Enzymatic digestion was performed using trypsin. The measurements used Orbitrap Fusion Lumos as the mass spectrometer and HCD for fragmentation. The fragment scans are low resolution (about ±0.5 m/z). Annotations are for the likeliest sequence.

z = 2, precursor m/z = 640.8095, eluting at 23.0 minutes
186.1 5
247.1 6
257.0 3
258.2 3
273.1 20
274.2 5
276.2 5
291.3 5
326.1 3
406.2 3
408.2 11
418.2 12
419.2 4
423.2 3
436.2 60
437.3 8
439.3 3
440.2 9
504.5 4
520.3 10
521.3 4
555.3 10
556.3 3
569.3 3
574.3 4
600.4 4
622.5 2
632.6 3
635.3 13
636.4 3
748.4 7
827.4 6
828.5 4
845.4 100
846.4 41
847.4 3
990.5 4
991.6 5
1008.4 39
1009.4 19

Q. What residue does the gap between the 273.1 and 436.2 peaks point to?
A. Gap: 163.1 | Match: tyrosine (Y) | Residue mass: 163.1

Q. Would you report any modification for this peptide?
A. None to report.

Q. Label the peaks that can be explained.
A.
291.3,y3+
406.2,y4+
520.3,y5+
635.3,y6+
748.4,y7+
845.4,y8+
423.2,y8++
1008.4,y9+
273.1,b3+
436.2,b4+
827.4,y8-H2O+
418.2,b4-H2O+
408.2,a4+
437.3,b4+ 13C
521.3,y5+ 13C
636.4,y6+ 13C
846.4,y8+ 13C
1009.4,y9+ 13C

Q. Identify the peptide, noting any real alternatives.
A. SGKYPIDNDGSK 0.99

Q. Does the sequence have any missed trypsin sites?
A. n = 1; after K3.

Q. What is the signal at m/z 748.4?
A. For m/z 748.4, the assignment is y7+: the last 7 residues (IDNDGSK), charge 1+.